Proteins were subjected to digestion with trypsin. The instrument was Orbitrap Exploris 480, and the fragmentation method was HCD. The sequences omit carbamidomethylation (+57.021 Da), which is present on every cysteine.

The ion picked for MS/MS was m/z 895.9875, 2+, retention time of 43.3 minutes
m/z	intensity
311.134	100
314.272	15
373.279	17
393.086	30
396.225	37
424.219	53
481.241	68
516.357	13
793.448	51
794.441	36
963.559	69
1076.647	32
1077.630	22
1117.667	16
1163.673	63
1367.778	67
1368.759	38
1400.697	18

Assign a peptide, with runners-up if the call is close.
(pyro)-QQAIGFSLGLGSFELLK (confidence 0.99)

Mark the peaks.
311.134 b(3), 373.279 y(3), 396.225 a(4), 424.219 b(4), 481.241 b(5), 793.448 y(7), 963.559 y(9), 1076.647 y(10), 1163.673 y(11), 1367.778 y(13), 1400.697 b(14)-H2O

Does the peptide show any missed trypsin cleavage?
No missed sites.

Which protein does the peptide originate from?
Tar1 (tar1, Q6U818), residues 436 to 452.